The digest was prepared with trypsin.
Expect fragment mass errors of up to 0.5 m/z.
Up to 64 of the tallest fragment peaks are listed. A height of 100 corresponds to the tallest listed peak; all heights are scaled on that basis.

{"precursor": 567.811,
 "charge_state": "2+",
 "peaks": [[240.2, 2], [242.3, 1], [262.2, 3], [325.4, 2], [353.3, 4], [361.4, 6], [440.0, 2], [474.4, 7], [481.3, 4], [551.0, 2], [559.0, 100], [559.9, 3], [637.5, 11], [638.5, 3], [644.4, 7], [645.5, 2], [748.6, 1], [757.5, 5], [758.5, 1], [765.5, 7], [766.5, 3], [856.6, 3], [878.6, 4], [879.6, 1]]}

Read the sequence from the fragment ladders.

The uncharged mass of the precursor at m/z 567.811 (2+) is 1133.607 Da.

Reading from the C-terminal end, the y series starts at water plus a proton (19.018):
y2 262.2: +243.2 = a gap that could be D + K/Q, or E + N, or G + W, or R + S
y3 361.4: +99.2 = V
y4 474.4: +113.0 = L/I
y5 637.5: +163.1 = Y
y6 765.5: +128.0 = K/Q
y7 878.6: +113.1 = L/I
Spacing between the final y ion and MH+: 256.0 = possibly K/Q + K/Q

Partial sequence: <256.0>L(K/Q)YLV<243.2>. L stands for leucine or isoleucine, which have the same mass.

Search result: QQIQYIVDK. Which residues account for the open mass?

256.0 Da is QQ, whose residues add up to 256.117.
243.2 Da is DK, whose residues add up to 243.122.
The peptide's calculated mass is 1133.608 Da.

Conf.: 99%
Interpreted peaks: 262.2 y2 +DK; 361.4 y3 +V; 474.4 y4 +I; 637.5 y5 +Y; 765.5 y6 +Q; 878.6 y7 +I; 440.0 y7++; 240.2 b2-NH3; 353.3 b3-NH3; 481.3 b4-NH3; 644.4 b5-NH3; 757.5 b6-NH3; 856.6 b7-NH3; 559.0 p-H2O++; 638.5 y5 isotope; 645.5 b5-NH3 isotope; 758.5 b6-NH3 isotope; 766.5 y6 isotope; 879.6 y7 isotope